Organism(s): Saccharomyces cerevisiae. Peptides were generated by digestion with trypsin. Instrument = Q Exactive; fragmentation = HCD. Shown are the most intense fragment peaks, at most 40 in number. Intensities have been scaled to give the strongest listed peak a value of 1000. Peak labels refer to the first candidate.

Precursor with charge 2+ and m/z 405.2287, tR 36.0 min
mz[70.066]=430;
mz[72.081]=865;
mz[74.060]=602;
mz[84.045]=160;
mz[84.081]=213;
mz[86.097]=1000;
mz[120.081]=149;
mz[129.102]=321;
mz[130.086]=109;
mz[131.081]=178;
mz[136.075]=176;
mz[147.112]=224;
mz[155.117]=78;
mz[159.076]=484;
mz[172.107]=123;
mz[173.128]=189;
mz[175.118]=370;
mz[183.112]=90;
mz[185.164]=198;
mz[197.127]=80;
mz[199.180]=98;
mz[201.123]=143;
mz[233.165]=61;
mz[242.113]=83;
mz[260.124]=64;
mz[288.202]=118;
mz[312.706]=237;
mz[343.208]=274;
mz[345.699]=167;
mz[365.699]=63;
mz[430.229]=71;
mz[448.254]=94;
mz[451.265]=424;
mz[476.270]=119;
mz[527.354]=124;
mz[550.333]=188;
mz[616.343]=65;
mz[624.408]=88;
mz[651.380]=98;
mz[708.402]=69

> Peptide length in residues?
7 residues long.

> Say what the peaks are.
175.118	y1 +R
288.202	y2 +L
451.265	y3 +Y
550.333	y4 +V
651.380	y5 +T
708.402	y6 +G
159.076	b2 +TG
260.124	b3 +T
345.699	y6-H2O²⁺
242.113	b3-H2O
74.060	a1
131.081	a2
173.128	TV-CO internal
183.112	TV-H2O internal
201.123	TV internal
72.081	immonium V
86.097	immonium L/I
136.075	immonium Y

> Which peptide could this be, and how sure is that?
TGTVYLR 99%